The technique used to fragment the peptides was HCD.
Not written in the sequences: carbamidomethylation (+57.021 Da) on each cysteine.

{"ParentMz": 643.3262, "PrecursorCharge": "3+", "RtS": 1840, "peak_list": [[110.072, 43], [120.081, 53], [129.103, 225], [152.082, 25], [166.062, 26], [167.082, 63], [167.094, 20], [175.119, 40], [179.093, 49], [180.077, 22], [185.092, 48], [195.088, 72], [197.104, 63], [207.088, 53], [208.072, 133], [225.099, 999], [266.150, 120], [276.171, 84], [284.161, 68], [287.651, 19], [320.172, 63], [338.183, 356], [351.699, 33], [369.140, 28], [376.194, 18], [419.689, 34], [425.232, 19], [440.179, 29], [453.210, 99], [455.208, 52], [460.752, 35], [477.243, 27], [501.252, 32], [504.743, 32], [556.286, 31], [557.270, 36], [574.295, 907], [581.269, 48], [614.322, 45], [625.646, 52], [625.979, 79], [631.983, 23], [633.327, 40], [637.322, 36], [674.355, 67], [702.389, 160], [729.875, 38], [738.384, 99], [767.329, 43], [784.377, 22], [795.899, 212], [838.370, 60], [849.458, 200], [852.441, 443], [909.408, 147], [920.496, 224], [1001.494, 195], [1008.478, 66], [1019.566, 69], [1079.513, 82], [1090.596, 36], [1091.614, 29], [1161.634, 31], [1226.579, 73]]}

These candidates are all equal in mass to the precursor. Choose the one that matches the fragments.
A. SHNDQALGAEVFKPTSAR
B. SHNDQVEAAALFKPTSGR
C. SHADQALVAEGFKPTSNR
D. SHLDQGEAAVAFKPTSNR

D.

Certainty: high, 99%
Fragment ions: 175.119 = y1 | 376.194 = y3 | 477.243 = y4 | 574.295 = y5 | 287.651 = y5²⁺ | 702.389 = y6 | 351.699 = y6²⁺ | 849.458 = y7 | 425.232 = y7²⁺ | 920.496 = y8 | 460.752 = y8²⁺ | 1019.566 = y9 | 1090.596 = y10 | 1161.634 = y11 | 674.355 = y13²⁺ | 738.384 = y14²⁺ | 795.899 = y15²⁺ | 852.441 = y16²⁺ | 225.099 = b2 | 338.183 = b3 | 453.210 = b4 | 581.269 = b5 | 767.329 = b7 | 838.370 = b8 | 419.689 = b8²⁺ | 909.408 = b9 | 455.208 = b9²⁺ | 1008.478 = b10 | 504.743 = b10²⁺ | 1079.513 = b11 | 1226.579 = b12 | 556.286 = y5-H2O | 557.270 = y5-NH3 | 729.875 = y14-NH3²⁺ | 207.088 = b2-H2O | 320.172 = b3-H2O | 197.104 = a2 | 637.322 = prec-H2O³⁺ | 276.171 = FK internal | 110.072 = imm. H | 120.081 = imm. F